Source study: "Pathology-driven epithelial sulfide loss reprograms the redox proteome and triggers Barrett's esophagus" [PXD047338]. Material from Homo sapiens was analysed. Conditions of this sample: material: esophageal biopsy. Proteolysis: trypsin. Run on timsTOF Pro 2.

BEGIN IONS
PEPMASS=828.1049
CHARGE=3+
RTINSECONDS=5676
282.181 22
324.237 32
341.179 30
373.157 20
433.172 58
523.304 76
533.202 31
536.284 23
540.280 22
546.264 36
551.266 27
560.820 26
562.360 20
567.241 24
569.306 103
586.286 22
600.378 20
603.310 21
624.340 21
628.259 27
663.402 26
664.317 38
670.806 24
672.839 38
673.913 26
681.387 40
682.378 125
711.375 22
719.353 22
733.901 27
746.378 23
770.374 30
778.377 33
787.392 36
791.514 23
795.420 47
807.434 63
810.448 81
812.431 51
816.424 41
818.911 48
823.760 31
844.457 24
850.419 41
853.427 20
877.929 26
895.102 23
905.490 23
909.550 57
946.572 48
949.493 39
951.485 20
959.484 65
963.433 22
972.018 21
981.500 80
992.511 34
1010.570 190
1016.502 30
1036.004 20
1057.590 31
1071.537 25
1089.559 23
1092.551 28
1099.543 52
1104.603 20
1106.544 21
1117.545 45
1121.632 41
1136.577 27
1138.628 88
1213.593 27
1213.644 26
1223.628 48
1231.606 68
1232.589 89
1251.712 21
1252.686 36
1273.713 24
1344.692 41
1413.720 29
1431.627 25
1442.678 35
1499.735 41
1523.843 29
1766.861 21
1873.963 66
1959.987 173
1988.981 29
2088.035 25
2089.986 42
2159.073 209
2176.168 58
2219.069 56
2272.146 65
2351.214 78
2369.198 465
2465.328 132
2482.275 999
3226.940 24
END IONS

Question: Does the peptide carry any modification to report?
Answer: Yep: oxidation on M20.

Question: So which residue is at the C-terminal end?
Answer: K, lysine.

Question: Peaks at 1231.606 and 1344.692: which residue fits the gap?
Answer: Measured gap 113.086 versus residue mass 113.084: a match to leucine or isoleucine (L/I).

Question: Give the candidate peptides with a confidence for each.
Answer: LPLAQSADYGTNLQTVQLFM[Oxidation]KK, probability 0.99

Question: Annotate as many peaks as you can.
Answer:
  282.181 PLA internal
  560.820 y9-H2O(2+)
  569.306 y4
  681.387 b7
  733.901 y12(2+)
  810.448 y6
  946.572 y8-CH4SO
  959.484 b9
  1010.570 y8
  1016.502 b10
  1036.004 y18-NH3(2+)
  1071.537 y19-NH3(2+)
  1089.559 a11
  1099.543 b11-H2O
  1117.545 b11
  1136.577 y20(2+)
  1138.628 y9
  1213.593 b12-H2O
  1231.606 b12
  1251.712 y10
  1344.692 b13
  1523.843 y13
  1959.987 y17
  2088.035 y18
  2159.073 y19
  2272.146 y20
  2351.214 y21-H2O
  2369.198 y21

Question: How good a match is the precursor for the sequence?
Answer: Theoretical m/z = 828.1052, thus error = -0.4 ppm.

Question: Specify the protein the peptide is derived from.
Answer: Spectrin beta chain, erythrocytic (SPTB, P11277), residues 1498 to 1519.